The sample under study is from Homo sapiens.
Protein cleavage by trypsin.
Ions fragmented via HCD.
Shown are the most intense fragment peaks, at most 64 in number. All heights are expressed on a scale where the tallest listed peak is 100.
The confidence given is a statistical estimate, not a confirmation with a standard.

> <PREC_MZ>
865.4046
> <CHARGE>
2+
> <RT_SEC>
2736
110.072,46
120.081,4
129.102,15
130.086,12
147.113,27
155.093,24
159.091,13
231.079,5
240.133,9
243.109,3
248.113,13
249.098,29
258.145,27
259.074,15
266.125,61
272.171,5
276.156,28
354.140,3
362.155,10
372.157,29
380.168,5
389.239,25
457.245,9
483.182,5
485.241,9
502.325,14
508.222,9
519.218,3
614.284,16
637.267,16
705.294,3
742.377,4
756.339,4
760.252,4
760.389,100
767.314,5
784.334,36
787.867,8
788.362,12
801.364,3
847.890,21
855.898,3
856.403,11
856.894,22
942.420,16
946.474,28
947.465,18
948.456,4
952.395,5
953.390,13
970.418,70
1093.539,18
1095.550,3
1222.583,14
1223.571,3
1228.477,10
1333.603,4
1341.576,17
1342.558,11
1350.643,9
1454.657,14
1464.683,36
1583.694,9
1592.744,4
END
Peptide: HQNQ[Deamidated]EFWPC[Carbamidomethyl]LLEK (prob. 99%)
Modified residues: deamidation on Q4 and carbamidomethylation on C9
Monoisotopic mass: 1728.7930 Da
Precursor mass error: +1.0 ppm
Matched intensity: 49%
Bonds covered: 7 of 12
Protein's organism: Homo sapiens
Neutral mass: 1728.795 Da
Order taken from the database: Q4-C9
Peak identities:
147.11: y1
276.16: y2
389.24: y3
502.33: y4
1350.64: y10
1464.68: y11
1592.74: y12
266.13: b2
380.17: b3
1228.48: b9
1341.58: b10
1454.66: b11
1583.69: b12
129.10: y1-H2O
130.09: y1-NH3
258.15: y2-H2O
742.38: y6-NH3
1333.60: y10-NH3
787.87: y12-H2O++
788.36: y12-NH3++
248.11: b2-H2O
249.10: b2-NH3
362.16: b3-H2O
767.31: b6-H2O
953.39: b7-H2O
856.40: precursor-H2O++
856.89: precursor-NH3++
243.11: int QN
110.07: immonium H
120.08: immonium F
159.09: immonium W